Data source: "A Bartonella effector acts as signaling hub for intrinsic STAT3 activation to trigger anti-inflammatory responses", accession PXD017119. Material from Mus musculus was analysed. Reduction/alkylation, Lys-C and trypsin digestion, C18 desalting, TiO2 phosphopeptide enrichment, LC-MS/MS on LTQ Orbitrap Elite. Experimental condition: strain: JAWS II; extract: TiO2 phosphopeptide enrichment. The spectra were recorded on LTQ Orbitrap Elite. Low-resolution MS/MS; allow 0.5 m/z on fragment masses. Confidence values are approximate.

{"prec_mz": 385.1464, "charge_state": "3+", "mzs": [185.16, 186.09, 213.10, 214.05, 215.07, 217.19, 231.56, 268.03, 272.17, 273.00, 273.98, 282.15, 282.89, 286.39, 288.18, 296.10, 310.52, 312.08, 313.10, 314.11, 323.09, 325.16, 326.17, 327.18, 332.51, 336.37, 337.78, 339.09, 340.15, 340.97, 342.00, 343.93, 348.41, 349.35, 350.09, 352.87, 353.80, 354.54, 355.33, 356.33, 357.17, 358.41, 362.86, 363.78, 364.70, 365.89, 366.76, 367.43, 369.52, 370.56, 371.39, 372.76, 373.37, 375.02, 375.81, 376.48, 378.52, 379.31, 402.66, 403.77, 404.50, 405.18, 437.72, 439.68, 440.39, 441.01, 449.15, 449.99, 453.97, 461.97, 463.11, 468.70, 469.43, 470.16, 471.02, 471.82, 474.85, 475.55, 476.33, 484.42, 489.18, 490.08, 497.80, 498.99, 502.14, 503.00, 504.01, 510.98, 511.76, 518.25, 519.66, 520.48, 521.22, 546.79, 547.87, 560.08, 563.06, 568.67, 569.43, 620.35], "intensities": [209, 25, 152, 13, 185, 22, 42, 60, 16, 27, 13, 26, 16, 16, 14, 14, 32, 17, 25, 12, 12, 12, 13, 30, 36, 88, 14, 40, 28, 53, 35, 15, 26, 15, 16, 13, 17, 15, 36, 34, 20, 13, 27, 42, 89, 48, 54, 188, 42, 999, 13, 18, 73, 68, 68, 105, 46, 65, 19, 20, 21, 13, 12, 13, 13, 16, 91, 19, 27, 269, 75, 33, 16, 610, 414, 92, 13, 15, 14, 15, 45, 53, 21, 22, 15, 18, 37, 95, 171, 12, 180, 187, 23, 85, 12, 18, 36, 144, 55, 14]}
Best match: DSAKSC[Carbamidomethyl]DY[Phospho]K, probability 0.60; else DSAKS[Phospho]C[Carbamidomethyl]DYK, probability 0.30
Too few site-determining ions to place the modification firmly.
Protein match: Shugoshin 2A (Sgo2a, Q7TSY8)
Residues: 749-757
Organism: Mus musculus
Peak labels for the first candidate: 185.16: b2-H2O, 376.48: y5(2+), 489.18: b5, 519.66: y8(2+)